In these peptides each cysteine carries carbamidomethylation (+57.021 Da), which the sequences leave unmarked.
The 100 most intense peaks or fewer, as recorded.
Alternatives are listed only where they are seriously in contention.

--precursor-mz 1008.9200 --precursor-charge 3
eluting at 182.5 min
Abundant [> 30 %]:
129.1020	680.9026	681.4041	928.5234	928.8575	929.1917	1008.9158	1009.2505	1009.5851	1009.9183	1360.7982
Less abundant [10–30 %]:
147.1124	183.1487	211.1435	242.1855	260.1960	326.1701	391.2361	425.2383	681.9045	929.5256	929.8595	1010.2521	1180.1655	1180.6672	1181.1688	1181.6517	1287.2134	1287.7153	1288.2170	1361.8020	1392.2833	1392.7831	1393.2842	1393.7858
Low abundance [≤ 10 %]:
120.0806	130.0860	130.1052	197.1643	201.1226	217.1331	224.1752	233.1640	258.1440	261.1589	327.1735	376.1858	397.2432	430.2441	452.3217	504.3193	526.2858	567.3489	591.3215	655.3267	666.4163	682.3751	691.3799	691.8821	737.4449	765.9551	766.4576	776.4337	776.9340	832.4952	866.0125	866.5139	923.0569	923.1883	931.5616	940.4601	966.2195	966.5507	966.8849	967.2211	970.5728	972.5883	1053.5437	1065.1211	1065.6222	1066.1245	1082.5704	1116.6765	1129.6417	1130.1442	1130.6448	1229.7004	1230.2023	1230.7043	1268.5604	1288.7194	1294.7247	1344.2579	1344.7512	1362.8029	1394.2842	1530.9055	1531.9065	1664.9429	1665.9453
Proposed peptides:
#1 KLPIDVTEGEVISLGLPFGKVTNLLMLK [99%]
Mods: none; Formula: C140H238N32O39S; Bonds covered: 21 of 27; From protein: Polypyrimidine tract-binding protein 1 (PTBP1, P26599); Taxon: Homo sapiens; Measured neutral mass: 3023.738 Da; Residues the ladder does not order: P3-I4, G9-E10, P17-F18, G19-K20, T22-L24
Fragment annotation: 147.1124 (y1 +K) | 260.1960 (y2 +L) | 391.2361 (y3 +M) | 504.3193 (y4 +L) | 832.4952 (y7 +TNL) | 931.5616 (y8 +V) | 1116.6765 (y10 +GK) | 1360.7982 (y12 +PF) | 680.9026 (y12²⁺) | 737.4449 (y13²⁺ +L) | 1530.9055 (y14 +G) | 765.9551 (y14²⁺) | 866.0125 (y16²⁺ +SL) | 1065.1211 (y20²⁺) | 1129.6417 (y21²⁺ +E) | 1180.1655 (y22²⁺ +T) | 1229.7004 (y23²⁺ +V) | 1287.2134 (y24²⁺ +D) | 1392.2833 (y26²⁺ +PI) | 928.5234 (y26³⁺) | 966.2195 (y27³⁺ +L) | 242.1855 (b2 +KL) | 452.3217 (b4 +PI) | 567.3489 (b5 +D) | 666.4163 (b6 +V) | 1082.5704 (b10) | 591.3215 (b11²⁺ +V) | 1294.7247 (b12 +I) | 691.3799 (b13²⁺ +S) | 776.4337 (b15²⁺ +LG) | 1664.9429 (b16 +L) | 129.1020 (y1-H2O) | 130.0860 (y1-NH3) | 224.1752 (b2-H2O) | 682.3751 (b13-H2O²⁺) | 1008.9158 (prec³⁺) | 183.1487 (LP-CO internal) | 201.1226 (VT internal) | 211.1435 (LP internal) | 258.1440 (SLG internal) | 326.1701 (PID internal) | 425.2383 (PIDV internal) | 430.2441 (PFGK internal) | 526.2858 (PIDVT internal) | 655.3267 (PIDVTE internal) | 120.0806 (immonium F) | 130.1052 (y1-H2O+i) | 327.1735 (PID internal+i) | 681.4041 (y12²⁺+i) | 681.9045 (y12²⁺+2i) | 691.8821 (b13²⁺+i) | 766.4576 (y14²⁺+i) | 776.9340 (b15²⁺+i) | 866.5139 (y16²⁺+i) | 928.8575 (y26³⁺+i) | 929.1917 (y26³⁺+2i) | 929.5256 (y26³⁺+3i) | 966.5507 (y27³⁺+i) | 966.8849 (y27³⁺+2i) | 967.2211 (y27³⁺+3i) | 1009.2505 (prec³⁺+i) | 1009.5851 (prec³⁺+2i) | 1009.9183 (prec³⁺+3i) | 1065.6222 (y20²⁺+i) | 1066.1245 (y20²⁺+2i) | 1130.1442 (y21²⁺+i) | 1130.6448 (y21²⁺+2i) | 1180.6672 (y22²⁺+i) | 1181.1688 (y22²⁺+2i) | 1230.2023 (y23²⁺+i) | 1230.7043 (y23²⁺+2i) | 1287.7153 (y24²⁺+i) | 1288.2170 (y24²⁺+2i) | 1288.7194 (y24²⁺+3i) | 1361.8020 (y12+i) | 1362.8029 (y12+2i) | 1392.7831 (y26²⁺+i) | 1393.2842 (y26²⁺+2i) | 1393.7858 (y26²⁺+3i) | 1531.9065 (y14+i) | 1665.9453 (b16+i)

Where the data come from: Biological source: Homo sapiens. The sample: method: strong cation exchange fractionation; extract: strong cation exchange peptide fraction; fraction: SCX fraction X. Digestion: trypsin. Fragmentation method: HCD.